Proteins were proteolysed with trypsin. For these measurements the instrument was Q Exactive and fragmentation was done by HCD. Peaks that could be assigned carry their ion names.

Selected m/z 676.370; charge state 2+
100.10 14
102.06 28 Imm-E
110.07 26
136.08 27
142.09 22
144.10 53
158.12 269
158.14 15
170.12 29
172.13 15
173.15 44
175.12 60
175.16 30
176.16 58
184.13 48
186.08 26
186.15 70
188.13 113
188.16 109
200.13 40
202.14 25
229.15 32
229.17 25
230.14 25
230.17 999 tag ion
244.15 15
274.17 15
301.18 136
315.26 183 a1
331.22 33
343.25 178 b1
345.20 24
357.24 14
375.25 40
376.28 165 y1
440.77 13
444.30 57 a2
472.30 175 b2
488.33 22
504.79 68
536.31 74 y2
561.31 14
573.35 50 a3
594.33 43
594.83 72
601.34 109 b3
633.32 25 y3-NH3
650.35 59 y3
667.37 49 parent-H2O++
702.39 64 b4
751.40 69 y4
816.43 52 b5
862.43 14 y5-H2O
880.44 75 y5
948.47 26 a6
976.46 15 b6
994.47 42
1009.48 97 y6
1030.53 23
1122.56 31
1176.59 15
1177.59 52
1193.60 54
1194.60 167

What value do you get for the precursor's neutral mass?
1350.725 Da, the result of (m/z minus 1.00728) times 2.

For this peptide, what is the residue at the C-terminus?
K (lysine).

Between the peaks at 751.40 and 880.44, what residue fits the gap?
With a residue mass of 129.04, glutamate (E) matches the gap of 129.04.

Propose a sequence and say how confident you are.
[TMT6plex]-IEETNC[Carbamidomethyl]K[TMT6plex]
Probability correct: 99%

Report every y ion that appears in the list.
y1, y2, y3, y4, y5 and y6.

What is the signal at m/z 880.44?
The ion observed at m/z 880.44 is y5. It represents the last 5 residues (ETNCK), charge 1+.